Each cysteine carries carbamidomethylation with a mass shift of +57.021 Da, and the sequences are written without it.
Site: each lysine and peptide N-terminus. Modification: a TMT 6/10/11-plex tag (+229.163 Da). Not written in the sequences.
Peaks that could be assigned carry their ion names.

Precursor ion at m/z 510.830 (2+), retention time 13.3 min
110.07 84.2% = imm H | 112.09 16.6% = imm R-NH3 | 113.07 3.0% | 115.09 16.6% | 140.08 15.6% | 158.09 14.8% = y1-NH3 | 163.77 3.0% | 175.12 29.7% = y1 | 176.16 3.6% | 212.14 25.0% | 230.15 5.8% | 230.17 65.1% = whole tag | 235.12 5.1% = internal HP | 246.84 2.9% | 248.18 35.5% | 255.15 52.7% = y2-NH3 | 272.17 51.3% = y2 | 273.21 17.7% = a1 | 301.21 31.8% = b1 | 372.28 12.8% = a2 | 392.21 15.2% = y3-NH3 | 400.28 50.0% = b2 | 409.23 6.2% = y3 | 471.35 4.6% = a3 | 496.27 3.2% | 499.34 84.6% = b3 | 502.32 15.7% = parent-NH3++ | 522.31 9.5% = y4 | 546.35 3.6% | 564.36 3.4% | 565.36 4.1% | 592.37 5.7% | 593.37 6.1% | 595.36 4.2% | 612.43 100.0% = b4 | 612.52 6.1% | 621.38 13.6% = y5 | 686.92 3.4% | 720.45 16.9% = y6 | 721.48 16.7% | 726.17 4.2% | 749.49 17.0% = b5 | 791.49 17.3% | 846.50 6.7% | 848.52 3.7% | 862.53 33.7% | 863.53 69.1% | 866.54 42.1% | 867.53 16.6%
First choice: AVVLHPR, probability 99%
Molecular formula: C44[13C]4H82N13[15N]O10
Monoisotopic mass: 1019.6443 Da
Bonds covered: 6 of 6
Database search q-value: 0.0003
Protein match: Pleiotropic regulator 1 (PLRG1, O43660)
Organism: Homo sapiens
Stretches of unproven order: none

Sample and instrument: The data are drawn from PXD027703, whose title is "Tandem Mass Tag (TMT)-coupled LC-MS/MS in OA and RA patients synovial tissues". Sample origin: Homo sapiens. Conditions of this sample: run type: fraction series; material: synovial tissue; mixed groups: rheumatoid arthritis pools and osteoarthritis pools; extract: high pH reversed-phase peptide fraction. Peptides were produced with trypsin as the protease. Acquisition: HCD on Q Exactive.